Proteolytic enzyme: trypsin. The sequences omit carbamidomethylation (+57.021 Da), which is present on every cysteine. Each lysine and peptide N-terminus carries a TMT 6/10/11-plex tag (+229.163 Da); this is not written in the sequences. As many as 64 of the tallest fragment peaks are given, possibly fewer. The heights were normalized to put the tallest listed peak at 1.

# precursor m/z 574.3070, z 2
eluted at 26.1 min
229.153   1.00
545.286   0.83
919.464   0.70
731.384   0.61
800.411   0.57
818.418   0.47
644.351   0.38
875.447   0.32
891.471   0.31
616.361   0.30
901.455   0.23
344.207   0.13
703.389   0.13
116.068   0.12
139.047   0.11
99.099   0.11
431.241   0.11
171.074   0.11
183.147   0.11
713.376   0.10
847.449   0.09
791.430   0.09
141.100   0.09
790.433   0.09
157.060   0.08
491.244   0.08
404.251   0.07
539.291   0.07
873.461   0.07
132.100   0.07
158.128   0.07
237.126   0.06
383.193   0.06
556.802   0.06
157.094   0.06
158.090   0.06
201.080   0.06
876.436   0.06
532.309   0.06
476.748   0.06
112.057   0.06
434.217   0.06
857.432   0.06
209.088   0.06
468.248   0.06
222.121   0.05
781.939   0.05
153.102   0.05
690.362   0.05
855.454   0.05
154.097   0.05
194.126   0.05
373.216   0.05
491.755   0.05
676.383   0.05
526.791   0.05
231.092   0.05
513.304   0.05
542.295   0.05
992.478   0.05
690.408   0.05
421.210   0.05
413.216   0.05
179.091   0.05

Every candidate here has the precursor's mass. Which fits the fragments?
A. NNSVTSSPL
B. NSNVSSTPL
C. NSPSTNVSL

NSNVSSTPL (B).

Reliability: 99%
Ions assigned:
229.153 y2
545.286 b3
919.464 b7
731.384 b5
800.411 b6-H2O
818.418 b6
644.351 b4
891.471 a7
616.361 a4
901.455 b7-H2O
344.207 b1
703.389 a5
431.241 b2
713.376 b5-H2O
132.100 y1